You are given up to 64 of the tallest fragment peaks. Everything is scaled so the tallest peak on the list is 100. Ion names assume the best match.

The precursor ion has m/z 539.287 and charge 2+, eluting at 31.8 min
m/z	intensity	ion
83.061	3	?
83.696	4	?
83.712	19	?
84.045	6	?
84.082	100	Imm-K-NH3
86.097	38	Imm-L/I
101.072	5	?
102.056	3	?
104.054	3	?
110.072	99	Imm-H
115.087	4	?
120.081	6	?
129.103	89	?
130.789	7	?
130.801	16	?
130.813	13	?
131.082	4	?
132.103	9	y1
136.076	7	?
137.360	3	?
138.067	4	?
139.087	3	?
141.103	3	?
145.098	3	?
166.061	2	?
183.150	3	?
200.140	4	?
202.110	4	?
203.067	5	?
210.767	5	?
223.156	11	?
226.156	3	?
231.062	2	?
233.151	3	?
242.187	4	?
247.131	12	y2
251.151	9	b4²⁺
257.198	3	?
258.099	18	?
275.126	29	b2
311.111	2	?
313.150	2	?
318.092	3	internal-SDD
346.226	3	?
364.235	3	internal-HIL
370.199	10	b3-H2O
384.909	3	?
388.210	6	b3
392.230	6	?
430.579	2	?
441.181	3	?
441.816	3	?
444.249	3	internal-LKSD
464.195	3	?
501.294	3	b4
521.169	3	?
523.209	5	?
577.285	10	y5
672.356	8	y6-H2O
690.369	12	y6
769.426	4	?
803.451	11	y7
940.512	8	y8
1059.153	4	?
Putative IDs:
  HHILKSDDL [almost certain, 99%]
Modifications: none
Calculated mass: 1076.5615 Da
Share of listed intensity explained: 54%
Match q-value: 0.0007
Protein match: Kelch-like protein 6 (KLHL6, Q8WZ60)
Taxon: Homo sapiens
Order not shown by the fragments: K5-D7

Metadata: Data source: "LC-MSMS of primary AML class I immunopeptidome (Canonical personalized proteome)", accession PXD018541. Sample organism: Homo sapiens. Sample conditions: material: leukemic blasts; clinical group: acute myeloid leukemia; extract: MHC class I peptides. Digestion enzyme: none used. Data were collected on Q Exactive HF.